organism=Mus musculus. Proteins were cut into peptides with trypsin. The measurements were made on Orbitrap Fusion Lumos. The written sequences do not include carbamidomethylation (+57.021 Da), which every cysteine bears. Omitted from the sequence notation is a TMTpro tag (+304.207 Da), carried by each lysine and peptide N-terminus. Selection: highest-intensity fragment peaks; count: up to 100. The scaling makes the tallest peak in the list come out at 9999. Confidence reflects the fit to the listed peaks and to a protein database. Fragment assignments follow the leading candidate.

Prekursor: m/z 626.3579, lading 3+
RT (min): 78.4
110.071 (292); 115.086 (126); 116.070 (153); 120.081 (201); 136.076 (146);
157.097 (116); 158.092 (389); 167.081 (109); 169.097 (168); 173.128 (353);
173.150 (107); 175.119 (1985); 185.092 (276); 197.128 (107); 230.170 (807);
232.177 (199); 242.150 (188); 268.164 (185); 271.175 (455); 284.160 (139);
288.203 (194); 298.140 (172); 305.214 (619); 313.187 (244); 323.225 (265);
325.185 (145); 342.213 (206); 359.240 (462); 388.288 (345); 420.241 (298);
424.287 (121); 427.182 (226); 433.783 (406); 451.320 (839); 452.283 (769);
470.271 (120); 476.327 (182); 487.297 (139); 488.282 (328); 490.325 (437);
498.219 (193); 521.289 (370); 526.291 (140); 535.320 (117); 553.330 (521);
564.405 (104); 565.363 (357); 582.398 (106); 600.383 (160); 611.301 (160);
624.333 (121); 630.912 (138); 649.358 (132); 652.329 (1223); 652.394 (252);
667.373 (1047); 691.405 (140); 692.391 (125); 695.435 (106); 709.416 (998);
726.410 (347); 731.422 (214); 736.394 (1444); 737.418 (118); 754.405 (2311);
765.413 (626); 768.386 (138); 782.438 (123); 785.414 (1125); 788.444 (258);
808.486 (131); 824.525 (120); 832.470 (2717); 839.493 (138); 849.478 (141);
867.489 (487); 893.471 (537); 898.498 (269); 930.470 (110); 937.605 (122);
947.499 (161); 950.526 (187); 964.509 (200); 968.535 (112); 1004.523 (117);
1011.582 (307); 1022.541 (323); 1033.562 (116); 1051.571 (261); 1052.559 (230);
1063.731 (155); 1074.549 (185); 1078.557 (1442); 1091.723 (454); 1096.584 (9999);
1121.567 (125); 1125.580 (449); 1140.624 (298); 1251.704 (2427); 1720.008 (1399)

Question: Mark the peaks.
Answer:
| m/z | ion |
|---|---|
| 451.320 | y1 |
| 565.363 | y2 |
| 652.394 | y3 |
| 709.416 | y4 |
| 808.486 | y5 |
| 452.283 | b1 |
| 553.330 | b2 |
| 667.373 | b3 |
| 754.405 | b4 |
| 867.489 | b5 |
| 968.535 | b6 |
| 691.405 | y4-H2O |
| 692.391 | y4-NH3 |
| 535.320 | b2-H2O |
| 649.358 | b3-H2O |
| 736.394 | b4-H2O |
| 849.478 | b5-H2O |
| 950.526 | b6-H2O |
| 1051.571 | b7-H2O |
| 1052.559 | b7-NH3 |
| 424.287 | a1 |
| 726.410 | a4 |
| 839.493 | a5 |
| 120.081 | imm(F) |
| 305.214 | tag ion |

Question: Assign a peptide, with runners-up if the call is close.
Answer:
#1 FTNSLTTVGSNK 99%
Probably mixed in: KELIPAEEALR (3+), giving y1 175.119, y2 288.203, y3 359.240, y4 488.282, y7 785.414, y8 898.498, y9 1011.582, y10 1140.624